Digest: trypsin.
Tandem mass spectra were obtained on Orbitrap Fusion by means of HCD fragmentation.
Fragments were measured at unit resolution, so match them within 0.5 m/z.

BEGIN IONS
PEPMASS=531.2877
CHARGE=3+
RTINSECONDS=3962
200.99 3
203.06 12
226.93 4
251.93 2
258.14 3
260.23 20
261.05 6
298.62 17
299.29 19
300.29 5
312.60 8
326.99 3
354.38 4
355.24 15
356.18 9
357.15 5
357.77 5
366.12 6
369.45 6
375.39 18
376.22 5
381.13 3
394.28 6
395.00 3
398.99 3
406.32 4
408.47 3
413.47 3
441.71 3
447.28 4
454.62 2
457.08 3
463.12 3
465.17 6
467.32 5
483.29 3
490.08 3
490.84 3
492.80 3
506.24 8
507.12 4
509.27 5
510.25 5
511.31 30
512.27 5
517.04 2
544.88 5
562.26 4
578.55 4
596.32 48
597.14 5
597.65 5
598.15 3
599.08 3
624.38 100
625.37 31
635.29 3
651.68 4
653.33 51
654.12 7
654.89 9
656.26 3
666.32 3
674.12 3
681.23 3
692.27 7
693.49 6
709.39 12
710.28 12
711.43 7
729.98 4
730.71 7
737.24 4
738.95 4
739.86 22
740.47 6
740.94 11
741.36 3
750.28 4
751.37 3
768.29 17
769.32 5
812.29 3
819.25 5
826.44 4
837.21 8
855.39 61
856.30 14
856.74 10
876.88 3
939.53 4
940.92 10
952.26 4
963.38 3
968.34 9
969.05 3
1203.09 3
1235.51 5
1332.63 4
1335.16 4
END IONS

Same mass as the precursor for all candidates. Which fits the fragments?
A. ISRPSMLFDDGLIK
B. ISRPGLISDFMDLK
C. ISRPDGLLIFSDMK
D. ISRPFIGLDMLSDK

It is B, ISRPGLISDFMDLK. Looking at matched b and y ions, we get 8 for A, 20 for B, 8 for C and 8 for D.

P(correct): 99%
Interpreted peaks: 260.23 = y2+ | 375.39 = y3+ | 506.24 = y4+ | 653.33 = y5+ | 768.29 = y6+ | 855.39 = y7+ | 968.34 = y8+ | 739.86 = y13++ | 511.31 = b5+ | 624.38 = b6+ | 312.60 = b6++ | 939.53 = b9+ | 1332.63 = b12+ | 635.29 = y5-H2O+ | 376.22 = y3+ iso1 | 512.27 = b5+ iso1 | 625.37 = b6+ iso1 | 769.32 = y6+ iso1 | 856.30 = y7+ iso1